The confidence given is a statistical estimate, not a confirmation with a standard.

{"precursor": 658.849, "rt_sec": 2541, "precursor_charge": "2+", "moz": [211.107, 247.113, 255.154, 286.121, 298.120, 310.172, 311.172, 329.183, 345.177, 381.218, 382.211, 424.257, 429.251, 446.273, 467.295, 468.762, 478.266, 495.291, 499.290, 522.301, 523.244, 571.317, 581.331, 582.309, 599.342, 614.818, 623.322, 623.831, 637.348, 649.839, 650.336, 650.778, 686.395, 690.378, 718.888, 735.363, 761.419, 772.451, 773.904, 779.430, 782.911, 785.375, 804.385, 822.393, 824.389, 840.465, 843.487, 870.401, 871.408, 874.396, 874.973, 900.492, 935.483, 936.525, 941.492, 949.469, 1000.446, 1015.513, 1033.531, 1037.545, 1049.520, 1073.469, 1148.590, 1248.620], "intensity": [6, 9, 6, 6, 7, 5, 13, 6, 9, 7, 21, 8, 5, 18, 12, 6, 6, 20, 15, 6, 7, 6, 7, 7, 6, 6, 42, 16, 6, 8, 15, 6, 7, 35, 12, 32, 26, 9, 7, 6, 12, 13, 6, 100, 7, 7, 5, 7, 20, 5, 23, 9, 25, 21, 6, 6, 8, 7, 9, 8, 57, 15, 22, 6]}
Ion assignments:
y4	446.273
y7 +SSD	735.363
y8 +S	822.393
y9 +I	935.483
y10 +N	1049.520
y11 +V	1148.590
y12++ +P	623.322
b4	382.211
b5 +I	495.291
b9	871.408
y4-NH3	429.251
y8-H2O	804.385
y12-NH3++	614.818
b5-NH3	478.266
a5	467.295
precursor-H2O++	649.839
precursor-NH3++	650.336
internal-PVN	311.172
internal-PVNI	424.257
Hits:
1. APVNISSSDLTGR: firm
Modifications: none
Calculated monoisotopic mass: 1315.6732 Da
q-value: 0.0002
Protein: Casein kinase I isoform delta (CSNK1D, P48730)
Protein's organism: Homo sapiens
Measured neutral mass: 1315.683 Da
Residues whose order the peaks leave open: S7-D9, L10-R13

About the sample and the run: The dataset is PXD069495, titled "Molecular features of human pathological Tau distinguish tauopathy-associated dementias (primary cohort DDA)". Biological source: Homo sapiens. Peptides were generated by digestion with trypsin. Instrument used: timsTOF Pro.